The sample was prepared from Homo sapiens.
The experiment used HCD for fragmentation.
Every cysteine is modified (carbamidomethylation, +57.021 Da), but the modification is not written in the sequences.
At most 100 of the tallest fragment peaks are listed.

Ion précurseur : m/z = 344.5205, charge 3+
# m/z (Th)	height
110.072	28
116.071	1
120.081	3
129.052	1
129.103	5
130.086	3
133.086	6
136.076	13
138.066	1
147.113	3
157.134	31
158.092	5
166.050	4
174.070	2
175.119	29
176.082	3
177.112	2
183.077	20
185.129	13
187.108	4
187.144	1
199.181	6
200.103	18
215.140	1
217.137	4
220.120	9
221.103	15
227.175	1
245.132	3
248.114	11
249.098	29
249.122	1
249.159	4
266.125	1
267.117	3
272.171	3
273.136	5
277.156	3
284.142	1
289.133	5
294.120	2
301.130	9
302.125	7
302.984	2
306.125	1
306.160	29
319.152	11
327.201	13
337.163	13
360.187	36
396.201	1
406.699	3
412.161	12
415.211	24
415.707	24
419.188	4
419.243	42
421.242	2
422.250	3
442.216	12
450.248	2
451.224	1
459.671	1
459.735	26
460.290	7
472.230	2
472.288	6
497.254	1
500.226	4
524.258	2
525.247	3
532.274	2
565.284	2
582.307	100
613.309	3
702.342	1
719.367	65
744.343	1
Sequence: LAQHYLMR
Chance of being right: 0.99
PTMs: none
Calculated monoisotopic mass: 1030.5382 Da
Error: +1.4 ppm
Intensity explained: 67%
Bond coverage: 7 of 7
Observed mass: 1030.540 Da
Residues the ladder does not order: none
Marked peaks: 110.072 immonium H; 136.076 immonium Y; 157.134 a2; 158.092 y1-NH3; 175.119 y1; 185.129 b2; 200.103 internal-AQ; 217.137 internal-LM-CO; 245.132 internal-LM; 249.159 internal-YL-CO; 266.125 internal-QH; 273.136 internal-HY-CO; 277.156 internal-YL; 289.133 y2-NH3; 301.130 internal-HY; 306.160 y2; 337.163 internal-AQH; 360.187 y5^2; 415.707 y6-NH3^2; 419.243 y3; 422.250 a4; 450.248 b4; 451.224 y7-NH3^2; 459.735 y7^2; 500.226 internal-AQHY; 565.284 y4-NH3; 582.307 y4; 613.309 b5; 702.342 y5-NH3; 719.367 y5